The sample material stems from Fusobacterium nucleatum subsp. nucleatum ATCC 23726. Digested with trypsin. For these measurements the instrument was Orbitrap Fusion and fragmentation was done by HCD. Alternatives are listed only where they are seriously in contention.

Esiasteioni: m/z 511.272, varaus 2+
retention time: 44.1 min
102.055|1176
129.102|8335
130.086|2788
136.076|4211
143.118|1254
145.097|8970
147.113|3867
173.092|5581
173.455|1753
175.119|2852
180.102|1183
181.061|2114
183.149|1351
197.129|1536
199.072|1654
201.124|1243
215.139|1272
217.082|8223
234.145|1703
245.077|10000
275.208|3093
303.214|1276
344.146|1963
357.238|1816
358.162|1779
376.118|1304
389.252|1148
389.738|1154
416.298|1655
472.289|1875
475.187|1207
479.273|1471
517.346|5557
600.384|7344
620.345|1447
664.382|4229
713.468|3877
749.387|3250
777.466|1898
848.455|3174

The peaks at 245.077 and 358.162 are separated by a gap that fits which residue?
The two peaks differ by 113.085; this matches leucine or isoleucine (L/I), residue mass 113.084.

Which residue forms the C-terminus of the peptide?
Lysine [K].

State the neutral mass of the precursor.
1020.529 Da, from (m/z − 1.00728) × 2.

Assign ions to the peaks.
y1+	147.113
y2+	303.214
y3+	416.298
y4+	517.346
y5+	664.382
y6+	777.466
b2+	245.077
b3+	358.162
y1-H2O+	129.102
y1-NH3+	130.086
y5-CH4SO+	600.384
y6-CH4SO+	713.468
a2+	217.082
precursor-CH4SO++	479.273
imm. E	102.055

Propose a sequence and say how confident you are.
* DELM[+15.9949]TLRK (confidence 99%)

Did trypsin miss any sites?
1 skipped, after R7.

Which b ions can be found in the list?
b2 and b3.